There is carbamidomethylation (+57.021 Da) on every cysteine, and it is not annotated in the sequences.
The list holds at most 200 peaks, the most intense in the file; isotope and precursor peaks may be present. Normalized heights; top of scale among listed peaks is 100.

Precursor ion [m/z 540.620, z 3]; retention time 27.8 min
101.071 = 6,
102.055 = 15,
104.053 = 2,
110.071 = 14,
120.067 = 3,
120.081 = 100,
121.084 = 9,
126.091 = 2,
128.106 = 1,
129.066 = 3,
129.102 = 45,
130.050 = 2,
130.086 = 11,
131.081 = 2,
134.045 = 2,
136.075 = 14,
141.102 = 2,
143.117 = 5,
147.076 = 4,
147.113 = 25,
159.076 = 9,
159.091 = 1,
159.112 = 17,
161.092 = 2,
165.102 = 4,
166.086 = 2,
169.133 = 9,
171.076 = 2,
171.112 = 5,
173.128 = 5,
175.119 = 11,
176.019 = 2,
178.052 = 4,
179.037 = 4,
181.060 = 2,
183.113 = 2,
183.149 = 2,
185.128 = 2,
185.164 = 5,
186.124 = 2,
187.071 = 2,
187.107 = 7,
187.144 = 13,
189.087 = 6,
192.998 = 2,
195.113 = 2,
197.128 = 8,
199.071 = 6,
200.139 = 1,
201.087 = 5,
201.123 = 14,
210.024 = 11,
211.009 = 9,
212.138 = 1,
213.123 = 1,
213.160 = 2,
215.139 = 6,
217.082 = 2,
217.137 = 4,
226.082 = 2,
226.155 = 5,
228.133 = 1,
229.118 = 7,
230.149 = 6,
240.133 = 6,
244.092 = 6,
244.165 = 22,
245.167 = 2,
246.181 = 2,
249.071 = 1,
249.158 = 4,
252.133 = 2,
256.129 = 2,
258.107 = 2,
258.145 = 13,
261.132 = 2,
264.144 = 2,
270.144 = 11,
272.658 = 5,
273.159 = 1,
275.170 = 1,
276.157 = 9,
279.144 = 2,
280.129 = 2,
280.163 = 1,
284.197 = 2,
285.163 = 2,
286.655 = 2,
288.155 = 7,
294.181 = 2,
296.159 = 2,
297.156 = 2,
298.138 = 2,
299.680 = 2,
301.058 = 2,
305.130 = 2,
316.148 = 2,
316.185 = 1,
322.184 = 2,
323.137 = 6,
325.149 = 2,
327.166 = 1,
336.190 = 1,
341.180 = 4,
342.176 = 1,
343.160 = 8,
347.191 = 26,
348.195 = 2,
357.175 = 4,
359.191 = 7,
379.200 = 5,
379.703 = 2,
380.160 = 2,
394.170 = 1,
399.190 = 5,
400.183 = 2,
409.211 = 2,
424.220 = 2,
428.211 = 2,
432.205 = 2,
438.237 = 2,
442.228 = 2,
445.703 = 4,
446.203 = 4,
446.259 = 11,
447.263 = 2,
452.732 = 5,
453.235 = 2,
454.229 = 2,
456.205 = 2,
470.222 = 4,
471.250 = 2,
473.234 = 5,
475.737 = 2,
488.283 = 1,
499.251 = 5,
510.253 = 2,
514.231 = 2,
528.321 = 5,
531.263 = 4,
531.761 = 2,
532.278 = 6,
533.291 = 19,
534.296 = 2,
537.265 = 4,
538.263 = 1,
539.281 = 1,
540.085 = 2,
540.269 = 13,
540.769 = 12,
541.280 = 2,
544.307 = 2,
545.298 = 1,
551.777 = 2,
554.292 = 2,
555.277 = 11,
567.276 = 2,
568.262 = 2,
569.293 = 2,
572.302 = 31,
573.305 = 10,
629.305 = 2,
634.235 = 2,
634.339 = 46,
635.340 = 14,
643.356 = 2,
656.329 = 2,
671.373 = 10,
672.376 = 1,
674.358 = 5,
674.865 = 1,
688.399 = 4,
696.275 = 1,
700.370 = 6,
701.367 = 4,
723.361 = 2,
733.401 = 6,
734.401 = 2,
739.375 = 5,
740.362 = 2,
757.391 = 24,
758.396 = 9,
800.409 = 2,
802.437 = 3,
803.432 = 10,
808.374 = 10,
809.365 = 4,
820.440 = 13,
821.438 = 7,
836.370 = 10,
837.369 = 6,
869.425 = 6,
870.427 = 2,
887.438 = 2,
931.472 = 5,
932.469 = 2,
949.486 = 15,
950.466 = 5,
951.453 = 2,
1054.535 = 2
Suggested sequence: TKENVVQ[Deamidated]SVTSVAEK (99%)
PTMs: deamidation on Q7; Calculated monoisotopic mass: 1618.8414 Da; Intensity explained: 37%; Bond coverage: 13 of 14; Protein: Gamma-synuclein (SNCG, O76070); Position in protein: 44-58; Neutral mass: 1618.838 Da; Order not shown by the fragments: T1-K2
Fragment annotation:
imm. E: 102.055
y1-H2O+: 129.102
y1-NH3+: 130.086
y1+: 147.113
b2-H2O+: 212.138
b2-NH3+: 213.123
b2+: 230.149
y2-H2O+: 258.145
int(SVT-H2O): 270.144
y2+: 276.157
b5++: 286.655
int(SVT): 288.155
int(VQ[Deamidated]S-H2O): 298.138
int(VQ[Deamidated]S): 316.148
int(ENV-H2O): 325.149
b6++: 336.190
b3-H2O+: 341.180
int(ENV): 343.160
y3+: 347.191
y3+ isotope: 348.195
b3+: 359.191
int(ENVV): 442.228
y4+: 446.259
y4+ isotope: 447.263
b4-NH3+: 456.205
b4+: 473.234
y5+: 533.291
y5+ isotope: 534.296
a5+: 544.307
b5-H2O+: 554.292
b5-NH3+: 555.277
b5+: 572.302
b5+ isotope: 573.305
y6+: 634.339
y6+ isotope: 635.340
b6+: 671.373
b6+ isotope: 672.376
y7+: 733.401
y7+ isotope: 734.401
b7+: 800.409
y8+: 820.440
y8+ isotope: 821.438
b8+: 887.438
y9-H2O+: 931.472
y9-H2O+ isotope: 932.469
y9+: 949.486

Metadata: The specimen is from Homo sapiens. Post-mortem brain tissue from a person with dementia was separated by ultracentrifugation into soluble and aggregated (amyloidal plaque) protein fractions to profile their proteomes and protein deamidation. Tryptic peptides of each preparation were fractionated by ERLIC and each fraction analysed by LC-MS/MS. Sample conditions: run type: fraction series; material: post-mortem brain tissue; clinical group: dementia; fraction: ERLIC fraction 06. Peptides were generated by digestion with trypsin. The technique used to fragment the peptides was HCD.